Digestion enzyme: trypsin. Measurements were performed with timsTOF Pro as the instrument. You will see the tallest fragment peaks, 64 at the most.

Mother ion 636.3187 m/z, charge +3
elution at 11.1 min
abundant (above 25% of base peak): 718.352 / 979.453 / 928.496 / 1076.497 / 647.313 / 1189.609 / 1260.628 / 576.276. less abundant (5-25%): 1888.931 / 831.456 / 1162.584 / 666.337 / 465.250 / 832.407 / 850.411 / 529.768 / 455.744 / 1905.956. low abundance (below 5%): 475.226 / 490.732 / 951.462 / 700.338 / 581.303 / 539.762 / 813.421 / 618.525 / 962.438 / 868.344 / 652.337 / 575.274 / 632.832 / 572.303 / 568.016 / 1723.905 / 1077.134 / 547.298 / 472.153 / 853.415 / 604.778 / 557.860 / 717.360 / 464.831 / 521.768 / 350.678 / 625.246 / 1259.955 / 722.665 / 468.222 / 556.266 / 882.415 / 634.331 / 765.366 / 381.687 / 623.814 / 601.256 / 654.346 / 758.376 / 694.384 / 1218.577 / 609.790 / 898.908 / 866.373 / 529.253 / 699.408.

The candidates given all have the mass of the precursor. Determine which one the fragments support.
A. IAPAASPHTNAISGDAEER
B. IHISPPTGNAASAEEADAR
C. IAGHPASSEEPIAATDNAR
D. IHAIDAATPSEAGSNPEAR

C = IAGHPASSEEPIAATDNAR. Ion matches (b and y): 0 for A, 0 for B, 12 for C and 1 for D.

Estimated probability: 0.99
Assigned peaks: 350.678 y7-H2O++, 455.744 y9-H2O++, 475.226 y4, 547.298 b6, 576.276 y5, 634.331 b7, 647.313 y6, 666.337 b14++, 700.338 y7-H2O, 718.352 y7, 765.366 b16-H2O++, 813.421 y8-H2O, 832.407 b9-H2O, 850.411 b9, 928.496 y9, 951.462 a10, 979.453 b10, 1076.497 b11, 1260.628 b13